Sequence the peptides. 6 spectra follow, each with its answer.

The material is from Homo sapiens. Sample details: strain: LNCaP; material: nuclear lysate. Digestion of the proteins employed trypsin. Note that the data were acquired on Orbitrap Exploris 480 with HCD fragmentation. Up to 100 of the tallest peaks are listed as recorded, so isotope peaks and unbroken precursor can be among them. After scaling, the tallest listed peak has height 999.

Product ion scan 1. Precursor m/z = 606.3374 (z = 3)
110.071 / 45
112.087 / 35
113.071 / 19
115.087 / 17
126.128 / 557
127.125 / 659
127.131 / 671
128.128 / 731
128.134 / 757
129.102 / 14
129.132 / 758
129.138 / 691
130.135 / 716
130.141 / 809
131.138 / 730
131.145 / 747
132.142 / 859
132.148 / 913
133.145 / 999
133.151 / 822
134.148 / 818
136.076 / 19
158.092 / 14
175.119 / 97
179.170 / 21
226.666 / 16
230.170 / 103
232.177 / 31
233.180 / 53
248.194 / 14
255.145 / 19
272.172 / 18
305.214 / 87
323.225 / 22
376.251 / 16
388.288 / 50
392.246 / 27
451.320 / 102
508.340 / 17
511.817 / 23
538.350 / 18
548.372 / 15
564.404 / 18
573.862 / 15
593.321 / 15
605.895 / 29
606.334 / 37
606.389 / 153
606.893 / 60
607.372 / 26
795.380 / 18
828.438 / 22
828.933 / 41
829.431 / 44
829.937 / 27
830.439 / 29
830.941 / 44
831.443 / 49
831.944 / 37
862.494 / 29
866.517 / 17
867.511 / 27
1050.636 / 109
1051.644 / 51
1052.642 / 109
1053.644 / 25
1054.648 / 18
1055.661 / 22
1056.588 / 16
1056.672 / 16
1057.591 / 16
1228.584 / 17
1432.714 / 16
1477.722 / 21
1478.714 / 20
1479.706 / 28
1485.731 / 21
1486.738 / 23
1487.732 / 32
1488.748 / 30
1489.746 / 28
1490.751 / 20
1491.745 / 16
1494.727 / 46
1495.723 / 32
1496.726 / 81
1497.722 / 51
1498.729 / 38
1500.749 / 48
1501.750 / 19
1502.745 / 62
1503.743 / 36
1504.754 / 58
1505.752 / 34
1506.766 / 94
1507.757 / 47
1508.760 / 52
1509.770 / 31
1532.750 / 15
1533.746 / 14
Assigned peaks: 451.32: y1, 564.40: y2, 511.82: y6++, 392.25: b1, 593.32: b3, 795.38: b5, 606.33: p+++, 112.09: imm R-NH3, 305.21: cleaved tag, 126.13: reporter ion, 127.13: reporter ion, 127.13: reporter ion, 128.13: reporter ion, 128.13: reporter ion, 129.13: reporter ion, 129.14: reporter ion, 130.14: reporter ion, 130.14: reporter ion, 131.14: reporter ion, 131.15: reporter ion, 132.14: reporter ion, 132.15: reporter ion, 133.15: reporter ion, 133.15: reporter ion, 134.15: reporter ion
Best match: (+304.21)-SSNSDRSTNLK(+304.21) 0.90
Mass error: -1.8 ppm; From protein: Scaffold attachment factor B1 (SAFB, Q15424); Residues: 504-514

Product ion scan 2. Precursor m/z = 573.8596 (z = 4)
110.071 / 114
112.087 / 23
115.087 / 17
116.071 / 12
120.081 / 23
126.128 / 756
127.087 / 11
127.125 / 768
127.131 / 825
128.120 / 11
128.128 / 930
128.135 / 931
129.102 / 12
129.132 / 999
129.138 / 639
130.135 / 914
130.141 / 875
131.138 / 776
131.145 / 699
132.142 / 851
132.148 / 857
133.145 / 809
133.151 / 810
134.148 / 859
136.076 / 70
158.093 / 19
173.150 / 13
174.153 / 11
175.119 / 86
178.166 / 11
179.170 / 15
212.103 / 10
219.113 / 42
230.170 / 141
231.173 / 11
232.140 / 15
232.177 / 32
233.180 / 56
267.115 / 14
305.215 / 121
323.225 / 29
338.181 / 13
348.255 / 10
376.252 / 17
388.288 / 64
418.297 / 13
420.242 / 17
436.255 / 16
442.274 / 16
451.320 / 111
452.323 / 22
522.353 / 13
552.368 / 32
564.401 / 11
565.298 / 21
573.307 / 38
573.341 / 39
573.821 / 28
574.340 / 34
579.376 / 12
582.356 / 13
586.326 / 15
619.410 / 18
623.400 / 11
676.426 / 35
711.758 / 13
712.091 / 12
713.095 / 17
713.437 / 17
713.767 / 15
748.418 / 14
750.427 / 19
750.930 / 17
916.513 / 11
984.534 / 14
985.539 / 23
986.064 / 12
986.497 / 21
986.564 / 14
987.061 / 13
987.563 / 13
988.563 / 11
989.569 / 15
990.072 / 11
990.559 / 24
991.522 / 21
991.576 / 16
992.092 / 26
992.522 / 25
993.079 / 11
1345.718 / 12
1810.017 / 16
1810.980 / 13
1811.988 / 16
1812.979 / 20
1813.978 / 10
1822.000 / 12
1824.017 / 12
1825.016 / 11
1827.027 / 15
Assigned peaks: 451.32: y1, 522.35: y2, 619.41: y3, 676.43: y4, 120.08: imm F, 305.22: cleaved tag, 126.13: reporter ion, 127.13: reporter ion, 127.13: reporter ion, 128.13: reporter ion, 128.14: reporter ion, 129.13: reporter ion, 129.14: reporter ion, 130.14: reporter ion, 130.14: reporter ion, 131.14: reporter ion, 131.15: reporter ion, 132.14: reporter ion, 132.15: reporter ion, 133.15: reporter ion, 133.15: reporter ion, 134.15: reporter ion, 452.32: y1 iso1
Best match: (+304.21)-GK(+304.21)FDGAK(+304.21)GPAK(+304.21) 0.90
Mass error: -0.6 ppm; From protein: High mobility group protein B3 (HMGB3, O15347); Residues: 164-174

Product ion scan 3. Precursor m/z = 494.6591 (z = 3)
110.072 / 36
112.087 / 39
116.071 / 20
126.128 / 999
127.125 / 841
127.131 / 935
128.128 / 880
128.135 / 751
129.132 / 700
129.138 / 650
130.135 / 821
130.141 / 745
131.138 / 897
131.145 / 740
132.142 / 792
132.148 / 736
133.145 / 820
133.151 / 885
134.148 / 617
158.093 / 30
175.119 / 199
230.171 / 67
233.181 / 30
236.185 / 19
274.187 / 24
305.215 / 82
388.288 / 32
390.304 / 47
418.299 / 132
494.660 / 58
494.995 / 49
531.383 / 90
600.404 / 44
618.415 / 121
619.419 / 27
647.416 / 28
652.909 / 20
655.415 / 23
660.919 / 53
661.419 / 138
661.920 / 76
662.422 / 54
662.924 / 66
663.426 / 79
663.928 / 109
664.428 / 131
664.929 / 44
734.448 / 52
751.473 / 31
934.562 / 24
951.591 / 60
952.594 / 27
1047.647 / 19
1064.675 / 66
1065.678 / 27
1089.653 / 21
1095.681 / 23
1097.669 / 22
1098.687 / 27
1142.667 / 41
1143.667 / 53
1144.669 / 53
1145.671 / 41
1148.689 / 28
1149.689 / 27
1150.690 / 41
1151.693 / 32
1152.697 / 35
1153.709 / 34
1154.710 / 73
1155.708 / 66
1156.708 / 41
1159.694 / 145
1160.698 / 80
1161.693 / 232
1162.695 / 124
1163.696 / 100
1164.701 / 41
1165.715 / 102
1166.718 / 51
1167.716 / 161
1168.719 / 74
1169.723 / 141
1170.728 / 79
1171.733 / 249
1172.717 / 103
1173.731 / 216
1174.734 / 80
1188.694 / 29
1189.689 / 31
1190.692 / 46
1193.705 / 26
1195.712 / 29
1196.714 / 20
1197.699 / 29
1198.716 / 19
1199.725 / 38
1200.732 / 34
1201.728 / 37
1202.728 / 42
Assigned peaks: 175.12: y1, 751.47: y4, 951.59: y6, 1064.68: y7, 418.30: b1, 531.38: b2, 618.42: b3, 158.09: y1-NH3, 647.42: y3-NH3, 734.45: y4-NH3, 934.56: y6-NH3, 1047.65: y7-NH3, 600.40: b3-H2O, 390.30: a1, 494.66: p+++, 112.09: imm R-NH3, 305.22: cleaved tag, 126.13: reporter ion, 127.13: reporter ion, 127.13: reporter ion, 128.13: reporter ion, 128.14: reporter ion, 129.13: reporter ion, 129.14: reporter ion, 130.14: reporter ion, 130.14: reporter ion, 131.14: reporter ion, 131.15: reporter ion, 132.14: reporter ion, 132.15: reporter ion, 133.15: reporter ion, 133.15: reporter ion, 134.15: reporter ion, 495.00: p+++ iso1, 619.42: b3 iso1, 952.59: y6 iso1, 1065.68: y7 iso1
Best match: (+304.21)-LLSISGK(+304.21)R 0.98
Mass error: -2.1 ppm; From protein: Nucleophosmin (NPM1, P06748); Residues: 135-142

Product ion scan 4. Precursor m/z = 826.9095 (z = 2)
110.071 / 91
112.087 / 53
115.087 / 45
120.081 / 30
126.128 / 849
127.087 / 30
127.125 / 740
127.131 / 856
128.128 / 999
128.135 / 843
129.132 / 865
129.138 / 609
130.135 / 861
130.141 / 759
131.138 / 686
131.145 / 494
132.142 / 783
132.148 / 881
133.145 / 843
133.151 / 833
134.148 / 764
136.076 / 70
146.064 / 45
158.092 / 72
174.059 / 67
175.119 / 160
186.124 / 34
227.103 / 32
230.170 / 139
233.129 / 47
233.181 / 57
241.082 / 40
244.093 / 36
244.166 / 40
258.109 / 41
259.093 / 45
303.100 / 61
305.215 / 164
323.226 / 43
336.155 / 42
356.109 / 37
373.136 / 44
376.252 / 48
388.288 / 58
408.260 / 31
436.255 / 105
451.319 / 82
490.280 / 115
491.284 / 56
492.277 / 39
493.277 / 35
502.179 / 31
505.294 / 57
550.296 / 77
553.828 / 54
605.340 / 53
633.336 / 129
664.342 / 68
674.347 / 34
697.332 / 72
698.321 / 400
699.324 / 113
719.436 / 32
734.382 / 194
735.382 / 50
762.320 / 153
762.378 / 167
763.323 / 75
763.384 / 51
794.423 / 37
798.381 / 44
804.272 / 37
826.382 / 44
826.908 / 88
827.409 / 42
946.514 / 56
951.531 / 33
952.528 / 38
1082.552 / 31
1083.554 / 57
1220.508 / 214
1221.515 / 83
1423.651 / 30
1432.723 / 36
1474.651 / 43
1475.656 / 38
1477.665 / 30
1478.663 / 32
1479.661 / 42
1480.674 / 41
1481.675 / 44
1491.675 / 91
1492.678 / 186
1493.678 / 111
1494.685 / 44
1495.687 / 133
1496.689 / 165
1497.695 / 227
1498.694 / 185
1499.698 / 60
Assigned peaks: 451.32: y1, 553.83: y6++, 174.06: b1, 303.10: b2, 804.27: b6, 719.44: y3-NH3, 146.06: a1, 826.91: p++, 112.09: imm R-NH3, 305.22: cleaved tag, 126.13: reporter ion, 127.13: reporter ion, 127.13: reporter ion, 128.13: reporter ion, 128.14: reporter ion, 129.13: reporter ion, 129.14: reporter ion, 130.14: reporter ion, 130.14: reporter ion, 131.14: reporter ion, 131.15: reporter ion, 132.14: reporter ion, 132.15: reporter ion, 133.15: reporter ion, 133.15: reporter ion, 134.15: reporter ion, 827.41: p++ iso1
Best match: (+42.01)-MEEDQELERK(+304.21) 0.90
Mass error: -0.2 ppm; From protein: DNA-directed RNA polymerases I and III subunit RPAC2 (POLR1D, P0DPB6); Residues: 1-10

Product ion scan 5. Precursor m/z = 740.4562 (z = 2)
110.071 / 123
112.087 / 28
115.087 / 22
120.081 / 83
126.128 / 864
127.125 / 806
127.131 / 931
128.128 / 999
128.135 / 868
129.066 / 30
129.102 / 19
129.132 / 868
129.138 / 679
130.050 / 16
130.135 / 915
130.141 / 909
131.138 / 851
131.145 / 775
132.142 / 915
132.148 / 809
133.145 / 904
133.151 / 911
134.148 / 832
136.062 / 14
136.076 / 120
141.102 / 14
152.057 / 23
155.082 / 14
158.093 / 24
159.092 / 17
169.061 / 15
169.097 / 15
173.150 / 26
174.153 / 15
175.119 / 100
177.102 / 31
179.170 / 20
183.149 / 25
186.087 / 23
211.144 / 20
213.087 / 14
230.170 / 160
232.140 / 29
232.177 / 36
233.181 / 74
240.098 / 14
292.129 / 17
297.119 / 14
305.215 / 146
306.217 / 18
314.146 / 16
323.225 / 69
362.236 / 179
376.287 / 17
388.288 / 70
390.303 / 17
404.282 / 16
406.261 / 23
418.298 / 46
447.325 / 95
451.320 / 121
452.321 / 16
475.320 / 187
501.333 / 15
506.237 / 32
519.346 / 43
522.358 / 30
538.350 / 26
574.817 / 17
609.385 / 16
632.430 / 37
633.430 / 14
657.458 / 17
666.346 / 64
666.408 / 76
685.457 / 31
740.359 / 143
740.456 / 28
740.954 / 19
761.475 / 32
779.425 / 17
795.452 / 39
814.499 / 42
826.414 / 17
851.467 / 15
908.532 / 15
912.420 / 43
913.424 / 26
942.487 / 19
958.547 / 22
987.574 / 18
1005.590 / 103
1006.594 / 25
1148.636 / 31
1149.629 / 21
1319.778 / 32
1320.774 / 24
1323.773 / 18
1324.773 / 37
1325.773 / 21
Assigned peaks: 451.32: y1, 522.36: y2, 609.39: y3, 666.41: y4, 795.45: y5, 908.53: y6, 1005.59: y7, 362.24: b1, 475.32: b2, 685.46: b4, 814.50: b5, 958.55: b7, 987.57: y7-H2O, 447.33: a2, 657.46: a4, 740.46: p++, 305.22: cleaved tag, 126.13: reporter ion, 127.13: reporter ion, 127.13: reporter ion, 128.13: reporter ion, 128.14: reporter ion, 129.13: reporter ion, 129.14: reporter ion, 130.14: reporter ion, 130.14: reporter ion, 131.14: reporter ion, 131.15: reporter ion, 132.14: reporter ion, 132.15: reporter ion, 133.15: reporter ion, 133.15: reporter ion, 134.15: reporter ion, 306.22: cleaved tag iso1, 452.32: y1 iso1, 740.95: p++ iso1, 1006.59: y7 iso1
Best match: (+304.21)-GLPLEGSAK(+304.21) 0.99
Mass error: +1.7 ppm; From protein: Retinoblastoma-binding protein 5 (RBBP5, Q15291); Residues: 509-517

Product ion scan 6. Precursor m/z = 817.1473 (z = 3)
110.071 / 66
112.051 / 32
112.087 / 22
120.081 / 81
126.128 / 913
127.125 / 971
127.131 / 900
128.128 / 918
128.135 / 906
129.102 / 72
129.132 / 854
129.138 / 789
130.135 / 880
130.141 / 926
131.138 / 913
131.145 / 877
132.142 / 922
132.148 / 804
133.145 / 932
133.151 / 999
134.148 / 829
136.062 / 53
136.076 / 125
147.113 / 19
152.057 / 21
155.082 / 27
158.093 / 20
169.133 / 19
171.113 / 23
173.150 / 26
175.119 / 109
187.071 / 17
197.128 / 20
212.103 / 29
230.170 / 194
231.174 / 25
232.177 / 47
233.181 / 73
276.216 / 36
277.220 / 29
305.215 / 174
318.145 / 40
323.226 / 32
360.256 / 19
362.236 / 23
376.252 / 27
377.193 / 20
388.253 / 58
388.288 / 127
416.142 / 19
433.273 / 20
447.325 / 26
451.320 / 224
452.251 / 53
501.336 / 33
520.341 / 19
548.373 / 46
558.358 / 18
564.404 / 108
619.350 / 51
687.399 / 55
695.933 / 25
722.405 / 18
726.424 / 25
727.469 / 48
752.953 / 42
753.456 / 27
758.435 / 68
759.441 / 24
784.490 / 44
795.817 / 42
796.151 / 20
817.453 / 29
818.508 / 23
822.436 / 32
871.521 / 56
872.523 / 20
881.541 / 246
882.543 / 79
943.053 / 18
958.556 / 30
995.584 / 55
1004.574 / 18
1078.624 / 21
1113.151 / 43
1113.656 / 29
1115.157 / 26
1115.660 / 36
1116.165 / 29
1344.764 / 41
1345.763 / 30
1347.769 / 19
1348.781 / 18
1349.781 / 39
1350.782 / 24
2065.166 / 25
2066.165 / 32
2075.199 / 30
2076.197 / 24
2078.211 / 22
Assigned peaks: 451.32: y1, 564.40: y2, 727.47: y3, 784.49: y4, 881.54: y5, 995.58: y6, 943.05: y12++, 452.25: b1, 822.44: b5, 501.34: b2-CH4SO, 558.36: b3-CH4SO, 687.40: b4-CH4SO, 758.44: b5-CH4SO, 871.52: b6-CH4SO, 958.56: b7-CH4SO, 795.82: p-CH4SO+++, 318.15: internal-PGY, 136.08: imm Y, 305.22: cleaved tag, 126.13: reporter ion, 127.13: reporter ion, 127.13: reporter ion, 128.13: reporter ion, 128.14: reporter ion, 129.13: reporter ion, 129.14: reporter ion, 130.14: reporter ion, 130.14: reporter ion, 131.14: reporter ion, 131.15: reporter ion, 132.14: reporter ion, 132.15: reporter ion, 133.15: reporter ion, 133.15: reporter ion, 134.15: reporter ion, 759.44: b5-CH4SO iso1, 796.15: p-CH4SO+++ iso1, 872.52: b6-CH4SO iso1, 882.54: y5 iso1
Best match: (+304.21)-M(+15.99)LGEALSK(+304.21)NPGYIK(+304.21) 0.99
Mass error: -1.3 ppm; From protein: Prohibitin-2 (PHB2, Q99623); Residues: 237-250